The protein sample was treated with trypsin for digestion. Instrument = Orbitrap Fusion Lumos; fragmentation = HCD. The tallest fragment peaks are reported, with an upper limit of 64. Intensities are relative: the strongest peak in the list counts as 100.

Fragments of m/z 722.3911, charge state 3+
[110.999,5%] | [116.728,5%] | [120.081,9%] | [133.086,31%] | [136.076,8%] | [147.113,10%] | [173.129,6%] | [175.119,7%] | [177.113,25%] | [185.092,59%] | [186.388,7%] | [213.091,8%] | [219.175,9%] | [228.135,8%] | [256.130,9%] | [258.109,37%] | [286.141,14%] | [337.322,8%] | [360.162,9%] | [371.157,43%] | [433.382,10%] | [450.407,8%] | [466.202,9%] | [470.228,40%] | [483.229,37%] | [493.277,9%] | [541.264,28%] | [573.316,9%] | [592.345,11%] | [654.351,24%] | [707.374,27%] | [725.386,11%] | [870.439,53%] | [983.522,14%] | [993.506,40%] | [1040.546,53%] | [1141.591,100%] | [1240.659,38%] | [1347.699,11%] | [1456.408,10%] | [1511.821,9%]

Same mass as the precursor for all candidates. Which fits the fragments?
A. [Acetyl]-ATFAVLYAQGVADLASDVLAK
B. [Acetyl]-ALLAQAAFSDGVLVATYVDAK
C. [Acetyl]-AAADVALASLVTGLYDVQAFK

Option C. The b and y ion matches total 1 for A, 1 for B and 17 for C.

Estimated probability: 0.99
What each peak is: {"120.081": "imm(F)", "136.076": "imm(Y)", "147.113": "y1", "185.092": "b2", "228.135": "a3", "256.130": "b3", "258.109": "int AAD", "286.141": "int ADV", "371.157": "b4", "470.228": "b5", "493.277": "y4", "541.264": "b6", "592.345": "y5", "654.351": "b7", "707.374": "y6", "725.386": "b8", "870.439": "y7", "983.522": "y8", "1040.546": "y9", "1141.591": "y10", "1240.659": "y11", "1511.821": "y14"}